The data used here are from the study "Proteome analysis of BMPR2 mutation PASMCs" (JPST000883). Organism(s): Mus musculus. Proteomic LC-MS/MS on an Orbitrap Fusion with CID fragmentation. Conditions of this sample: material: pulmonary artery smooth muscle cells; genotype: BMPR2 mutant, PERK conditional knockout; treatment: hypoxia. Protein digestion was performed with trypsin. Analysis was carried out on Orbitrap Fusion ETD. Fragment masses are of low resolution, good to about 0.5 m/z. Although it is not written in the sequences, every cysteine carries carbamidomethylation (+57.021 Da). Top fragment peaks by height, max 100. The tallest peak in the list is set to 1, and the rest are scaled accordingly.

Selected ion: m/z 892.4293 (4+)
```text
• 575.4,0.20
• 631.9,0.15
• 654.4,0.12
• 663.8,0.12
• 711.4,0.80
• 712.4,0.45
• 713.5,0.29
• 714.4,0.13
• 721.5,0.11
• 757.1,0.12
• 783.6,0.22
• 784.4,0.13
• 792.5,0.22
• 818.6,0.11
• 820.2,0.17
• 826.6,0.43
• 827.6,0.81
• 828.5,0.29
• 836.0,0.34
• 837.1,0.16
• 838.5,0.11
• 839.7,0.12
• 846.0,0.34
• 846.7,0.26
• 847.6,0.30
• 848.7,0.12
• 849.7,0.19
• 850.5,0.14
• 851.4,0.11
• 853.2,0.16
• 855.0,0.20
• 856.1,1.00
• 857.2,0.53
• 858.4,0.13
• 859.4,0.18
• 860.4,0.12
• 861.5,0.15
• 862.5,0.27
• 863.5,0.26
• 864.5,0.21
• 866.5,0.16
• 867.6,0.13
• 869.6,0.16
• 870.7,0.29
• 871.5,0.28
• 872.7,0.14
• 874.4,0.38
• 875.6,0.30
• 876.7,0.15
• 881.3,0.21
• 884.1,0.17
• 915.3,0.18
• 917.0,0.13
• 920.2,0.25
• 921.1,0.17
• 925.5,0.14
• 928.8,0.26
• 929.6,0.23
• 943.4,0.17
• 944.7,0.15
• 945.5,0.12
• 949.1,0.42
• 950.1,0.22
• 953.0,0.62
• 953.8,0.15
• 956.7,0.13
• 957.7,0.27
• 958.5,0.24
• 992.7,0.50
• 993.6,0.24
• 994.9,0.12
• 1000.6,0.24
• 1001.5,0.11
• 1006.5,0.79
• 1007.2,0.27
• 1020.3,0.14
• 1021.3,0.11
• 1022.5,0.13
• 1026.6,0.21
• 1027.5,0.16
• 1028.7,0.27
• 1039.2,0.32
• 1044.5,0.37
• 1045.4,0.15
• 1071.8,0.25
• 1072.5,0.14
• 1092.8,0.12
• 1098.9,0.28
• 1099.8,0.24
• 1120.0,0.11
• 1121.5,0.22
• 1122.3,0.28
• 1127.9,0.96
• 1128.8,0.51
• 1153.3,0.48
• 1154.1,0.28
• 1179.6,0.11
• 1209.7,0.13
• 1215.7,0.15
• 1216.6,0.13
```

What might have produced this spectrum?
SVSYNPQHVHIYSASWGPDDDGKTVDGPAPLTR
P(correct): 99%

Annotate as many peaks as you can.
654.4	y6
711.4	y7 +G
826.6	y8 +D
925.5	y9 +V
1026.6	y10 +T
827.6	y16++
856.1	y17++ +G
949.1	y18++ +W
992.7	y19++ +S
1071.8	y21++ +SA
1153.3	y22++ +Y
1209.7	y23++ +I
1044.5	y29+++
1127.9	y31+++ +SY
836.0	b15++
957.7	b17++ +WG
953.0	b26+++
712.4	y7 isotope
1027.5	y10 isotope

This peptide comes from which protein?
Proprotein convertase subtilisin/kexin type 5 (Pcsk5, Q04592), residues 259 to 291.

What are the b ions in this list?
b15, b17 and b26.

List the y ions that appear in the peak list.
y6, y7, y8, y9, y10, y16, y17, y18, y19, y21, y22, y23, y29 and y31.

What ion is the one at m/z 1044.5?
The peak at m/z 1044.5 is the ion y29+++, which here means the last 29 residues (NPQHVHIYSASWGPDDDGKTVDGPAPLTR), charge 3+.